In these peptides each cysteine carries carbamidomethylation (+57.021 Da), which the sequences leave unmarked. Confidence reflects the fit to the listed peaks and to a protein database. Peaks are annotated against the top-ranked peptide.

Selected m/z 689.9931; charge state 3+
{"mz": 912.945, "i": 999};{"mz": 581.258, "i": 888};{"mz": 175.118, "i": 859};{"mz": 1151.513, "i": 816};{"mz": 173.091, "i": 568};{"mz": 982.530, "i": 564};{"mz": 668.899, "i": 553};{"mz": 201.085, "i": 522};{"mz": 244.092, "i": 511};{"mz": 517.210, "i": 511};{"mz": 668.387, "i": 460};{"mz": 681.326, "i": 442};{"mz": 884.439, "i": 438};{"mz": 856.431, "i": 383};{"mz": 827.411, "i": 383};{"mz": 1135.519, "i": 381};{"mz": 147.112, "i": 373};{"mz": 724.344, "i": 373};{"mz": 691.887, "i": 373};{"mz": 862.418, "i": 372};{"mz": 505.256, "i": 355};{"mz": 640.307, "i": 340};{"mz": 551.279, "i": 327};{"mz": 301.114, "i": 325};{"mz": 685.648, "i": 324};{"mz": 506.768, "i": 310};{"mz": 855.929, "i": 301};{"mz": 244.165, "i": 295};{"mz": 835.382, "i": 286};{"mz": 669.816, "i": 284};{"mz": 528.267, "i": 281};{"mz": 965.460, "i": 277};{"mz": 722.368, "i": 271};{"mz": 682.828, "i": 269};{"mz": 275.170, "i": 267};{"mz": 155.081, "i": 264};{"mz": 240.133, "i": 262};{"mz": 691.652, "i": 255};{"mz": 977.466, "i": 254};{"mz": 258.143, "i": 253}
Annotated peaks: y1 at 147.11; int(APA) at 240.13; b2 at 244.09; y2-NH3 at 258.14; y2 at 275.17; b3 at 301.11; y4 at 505.26; y11²⁺ at 551.28; y18²⁺ at 827.41; y19²⁺ at 855.93; y19²⁺ M+1 at 856.43; y8 at 862.42; y20²⁺ at 884.44; y21²⁺ at 912.95; y22²⁺ at 977.47; b14 at 1135.52
Suggested sequence: (carb)-AEGGGGGGRPGAPAAGDGKTEQK [probable, 90%]
Elemental formula: C82H134N30O33
Calculated mass: 2066.9730 Da
Error: -7.5 ppm
Cleavages seen: 11 of 22
Order not shown by the fragments: G6-A12, P13-A14, G16-K19, T20-E21

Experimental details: Sample species: Homo sapiens. Sample conditions: material: lung tissue; clinical group: lung squamous cell carcinoma tumor; method: label-free LC-MS/MS, Q Exactive, basic reversed-phase fractionation; fraction: bRPLC fraction 08. Proteins were cut into peptides with trypsin. Fragmentation method: HCD.